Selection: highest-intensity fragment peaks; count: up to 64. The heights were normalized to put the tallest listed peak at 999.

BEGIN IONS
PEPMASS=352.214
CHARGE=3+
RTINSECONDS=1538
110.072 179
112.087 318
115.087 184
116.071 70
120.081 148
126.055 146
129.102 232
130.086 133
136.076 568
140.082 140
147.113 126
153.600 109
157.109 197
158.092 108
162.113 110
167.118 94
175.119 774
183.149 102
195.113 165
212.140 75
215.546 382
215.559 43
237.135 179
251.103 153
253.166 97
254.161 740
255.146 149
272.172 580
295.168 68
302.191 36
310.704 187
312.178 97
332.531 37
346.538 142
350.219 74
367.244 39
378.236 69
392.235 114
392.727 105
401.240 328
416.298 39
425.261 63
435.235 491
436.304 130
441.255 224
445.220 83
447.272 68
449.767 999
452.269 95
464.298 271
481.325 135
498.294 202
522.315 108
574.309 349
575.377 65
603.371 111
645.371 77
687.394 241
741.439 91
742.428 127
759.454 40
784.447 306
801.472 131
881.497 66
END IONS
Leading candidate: RPPLRYPR, probability 0.99
Modified residues: none
Formula: C48H79N17O10
Calculated monoisotopic mass: 1053.6196 Da
Intensity explained: 68%
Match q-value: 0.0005
Protein match: Torsin-1A-interacting protein 1 (TOR1AIP1, Q5JTV8)
Residues: 195-202
Species: Homo sapiens
Measured neutral mass: 1053.620 Da
Stretches of unproven order: P3-L4
Ions assigned: [(112.087, "immonium R-NH3"), (136.076, "immonium Y"), (157.109, "y1-H2O"), (158.092, "y1-NH3"), (167.118, "int PP-CO"), (175.119, "y1"), (195.113, "int PP"), (237.135, "b2-NH3"), (254.161, "b2"), (255.146, "y2-NH3"), (272.172, "y2"), (302.191, "b5-NH3++"), (310.704, "b5++"), (346.538, "p-NH3+++"), (367.244, "int PLR"), (392.235, "b6++"), (392.727, "y6-NH3++"), (401.240, "y6++"), (435.235, "y3"), (436.304, "a4"), (441.255, "y7-NH3++"), (447.272, "b4-NH3"), (449.767, "y7++"), (464.298, "b4"), (574.309, "y4-NH3"), (603.371, "b5-NH3"), (687.394, "y5-NH3"), (784.447, "y6-NH3"), (801.472, "y6"), (881.497, "y7-NH3")]

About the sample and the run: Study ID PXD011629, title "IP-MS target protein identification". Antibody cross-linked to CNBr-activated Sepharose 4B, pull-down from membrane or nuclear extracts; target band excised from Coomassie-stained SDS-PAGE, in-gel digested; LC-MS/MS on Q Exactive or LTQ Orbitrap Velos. Protease: trypsin. The data were collected using HCD fragmentation.